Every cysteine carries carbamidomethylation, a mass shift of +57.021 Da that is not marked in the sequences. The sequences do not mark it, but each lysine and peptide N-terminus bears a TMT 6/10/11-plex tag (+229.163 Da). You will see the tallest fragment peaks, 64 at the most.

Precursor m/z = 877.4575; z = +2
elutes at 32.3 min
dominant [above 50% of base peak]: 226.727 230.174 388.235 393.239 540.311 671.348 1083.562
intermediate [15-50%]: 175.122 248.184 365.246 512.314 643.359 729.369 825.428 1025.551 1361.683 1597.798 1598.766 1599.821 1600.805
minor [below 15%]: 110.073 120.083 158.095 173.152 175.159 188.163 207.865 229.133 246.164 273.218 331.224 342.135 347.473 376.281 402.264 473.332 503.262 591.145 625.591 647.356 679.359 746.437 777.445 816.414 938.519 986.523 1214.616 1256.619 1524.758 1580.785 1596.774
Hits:
1. YFMPGLSPEDAAAR - 0.99
Modifications: only the fixed ones
Chemical formula: C76[13C]4H121N18[15N]O23S
Monoisotopic mass: 1752.8708 Da
Precursor error: +16.9 ppm
Matched intensity: 65%
Backbone bonds with an ion: 11 of 13
Protein match: Photosynthetic NDH subunit of lumenal location 2, chloroplastic (PNSL2, Q9XI73)
Protein positions: 79-92
Observed mass: 1752.900 Da
Order taken from the database: P8-E9
Peak assignments: y1 +R 175.12 | y2 +A 246.16 | y4 +AA 388.24 | y5 +D 503.26 | y7 +PE 729.37 | y8 +S 816.41 | y10 +GL 986.52 | y11 +P 1083.56 | y12 +M 1214.62 | y13 +F 1361.68 | b1 +Y 393.24 | b2 +F 540.31 | b3 +M 671.35 | b5 +PG 825.43 | b6 +L 938.52 | b7 +S 1025.55 | y1-NH3 158.10 | y2-NH3 229.13 | a1 365.25 | a2 512.31 | a3 643.36 | int PED 342.14 | Imm-F 120.08 | intact tag 230.17

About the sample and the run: The sample analysed here came from Arabidopsis thaliana. Proteolysis was carried out with trypsin. Mass spectrometer Q Exactive, fragmentation HCD.